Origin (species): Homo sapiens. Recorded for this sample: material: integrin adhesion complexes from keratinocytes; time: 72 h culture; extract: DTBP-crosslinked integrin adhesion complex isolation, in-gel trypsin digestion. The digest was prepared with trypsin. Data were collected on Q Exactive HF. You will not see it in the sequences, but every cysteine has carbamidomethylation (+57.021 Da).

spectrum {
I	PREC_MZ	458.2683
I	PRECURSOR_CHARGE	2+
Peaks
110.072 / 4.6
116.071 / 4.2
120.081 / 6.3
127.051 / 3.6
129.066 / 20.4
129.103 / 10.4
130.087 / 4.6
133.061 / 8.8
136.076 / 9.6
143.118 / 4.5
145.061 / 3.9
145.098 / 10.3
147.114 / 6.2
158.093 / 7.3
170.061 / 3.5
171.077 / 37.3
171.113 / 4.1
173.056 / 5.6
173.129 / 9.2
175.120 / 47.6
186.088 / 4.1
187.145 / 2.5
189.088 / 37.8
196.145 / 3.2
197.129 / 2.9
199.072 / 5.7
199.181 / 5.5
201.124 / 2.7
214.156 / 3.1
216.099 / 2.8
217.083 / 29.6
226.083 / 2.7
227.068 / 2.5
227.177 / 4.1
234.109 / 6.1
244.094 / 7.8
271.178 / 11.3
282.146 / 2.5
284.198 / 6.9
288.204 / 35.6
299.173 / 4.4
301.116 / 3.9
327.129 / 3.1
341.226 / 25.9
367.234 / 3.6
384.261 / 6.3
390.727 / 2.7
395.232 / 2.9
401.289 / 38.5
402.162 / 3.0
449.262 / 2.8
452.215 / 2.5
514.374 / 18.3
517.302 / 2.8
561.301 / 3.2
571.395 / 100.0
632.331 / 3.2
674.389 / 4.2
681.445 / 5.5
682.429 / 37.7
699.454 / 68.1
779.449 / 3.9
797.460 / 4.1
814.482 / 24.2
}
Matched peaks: y1 +R (175.120); y2 +L (288.204); y3 +L (401.289); y4 +L (514.374); y5 +G (571.395); y6 +Q (699.454); y7 +D (814.482); b2 +TD (217.083); b4 +QG (402.162); y1-NH3 (158.093); y2-NH3 (271.178); y3-NH3 (384.261); y6-NH3 (682.429); y7-NH3 (797.460); b2-H2O (199.072); b3-H2O (327.129); a2 (189.088); precursor-H2O²⁺ (449.262); int(GL-CO) (143.118); int(GL) (171.113); int(QG) (186.088); int(LL-CO) (199.181); int(DQ-CO) (216.099); int(LL) (227.177); int(DQ) (244.094); int(GLL) (284.198); int(QGL) (299.173); int(DQG) (301.116)
Best match: TDQGLLLR
How sure: very high, 99%
PTMs: none
Mass error: +3.8 ppm
Explained intensity: 69%
Backbone bonds with an ion: 7 of 7
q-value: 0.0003
Protein's organism: Homo sapiens
Neutral mass: 914.522 Da